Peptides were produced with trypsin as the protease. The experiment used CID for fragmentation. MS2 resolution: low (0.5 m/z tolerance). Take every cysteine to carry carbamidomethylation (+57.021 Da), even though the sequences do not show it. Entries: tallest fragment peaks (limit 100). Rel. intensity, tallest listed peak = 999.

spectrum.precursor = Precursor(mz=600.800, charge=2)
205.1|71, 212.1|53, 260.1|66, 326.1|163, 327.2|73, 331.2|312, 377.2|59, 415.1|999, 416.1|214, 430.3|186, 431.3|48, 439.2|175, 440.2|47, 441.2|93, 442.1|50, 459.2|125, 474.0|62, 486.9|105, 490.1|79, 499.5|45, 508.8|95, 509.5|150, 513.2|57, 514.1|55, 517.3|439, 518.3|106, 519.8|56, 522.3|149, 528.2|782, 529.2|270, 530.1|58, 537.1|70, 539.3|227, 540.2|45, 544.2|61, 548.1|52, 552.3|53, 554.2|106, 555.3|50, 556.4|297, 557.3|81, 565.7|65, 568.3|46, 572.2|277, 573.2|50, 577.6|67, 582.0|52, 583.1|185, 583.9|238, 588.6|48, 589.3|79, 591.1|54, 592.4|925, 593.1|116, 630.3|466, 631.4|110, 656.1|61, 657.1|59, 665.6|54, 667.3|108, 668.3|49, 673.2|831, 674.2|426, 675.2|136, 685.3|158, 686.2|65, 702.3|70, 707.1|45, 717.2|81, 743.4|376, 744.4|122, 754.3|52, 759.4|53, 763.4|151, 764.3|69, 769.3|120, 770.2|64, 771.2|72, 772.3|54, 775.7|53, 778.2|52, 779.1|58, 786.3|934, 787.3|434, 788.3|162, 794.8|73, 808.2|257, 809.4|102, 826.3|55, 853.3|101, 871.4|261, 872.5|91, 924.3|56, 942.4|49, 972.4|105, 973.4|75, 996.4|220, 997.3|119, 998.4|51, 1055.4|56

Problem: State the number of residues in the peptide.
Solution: Number of residues: 11.

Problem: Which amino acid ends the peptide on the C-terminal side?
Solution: Alanine, i.e. A.

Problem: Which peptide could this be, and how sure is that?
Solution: IVNCGELPLDA (99%)

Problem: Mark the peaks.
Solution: 205.1 = y2; 415.1 = y4; 416.1 = y4 iso1; 459.2 = a4; 528.2 = y5; 529.2 = y5 iso1; 544.2 = b5; 656.1 = b6-NH3; 673.2 = b6; 674.2 = b6 iso1; 769.3 = b7-NH3; 770.2 = b7-NH3 iso1; 786.3 = b7; 787.3 = b7 iso1; 996.4 = b9; 997.3 = b9 iso1

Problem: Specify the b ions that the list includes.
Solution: b5, b6, b7 and b9.